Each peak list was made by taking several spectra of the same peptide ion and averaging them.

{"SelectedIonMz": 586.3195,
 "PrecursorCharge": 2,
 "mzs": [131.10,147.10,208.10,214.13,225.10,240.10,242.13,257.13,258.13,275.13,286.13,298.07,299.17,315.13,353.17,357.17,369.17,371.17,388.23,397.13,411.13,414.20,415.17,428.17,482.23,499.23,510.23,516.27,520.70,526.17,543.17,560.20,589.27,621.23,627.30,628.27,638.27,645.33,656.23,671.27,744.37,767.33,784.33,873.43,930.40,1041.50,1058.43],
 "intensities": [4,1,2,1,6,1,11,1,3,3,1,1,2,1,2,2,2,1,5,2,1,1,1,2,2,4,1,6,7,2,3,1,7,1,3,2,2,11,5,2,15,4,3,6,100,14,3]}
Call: LQGEVEQLQK (prob. 0.99)
PTMs: none
Explained intensity: 82%
Taxon: Rattus norvegicus
Marked peaks: 147.10: y1, 275.13: y2, 388.23: y3, 516.27: y4, 645.33: y5, 744.37: y6, 873.43: y7, 930.40: y8, 1058.43: y9, 242.13: b2, 299.17: b3, 428.17: b4, 656.23: b6, 784.33: b7, 258.13: y2-17, 627.30: y5-18, 1041.50: y9-17, 520.70: y9-18^2, 225.10: b2-17, 411.13: b4-17, 638.27: b6-18, 767.33: b7-17, 214.13: a2

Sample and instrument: This one is from Rattus norvegicus. Acquired with CID fragmentation. Fragments were measured at unit resolution, so match them within 0.5 m/z.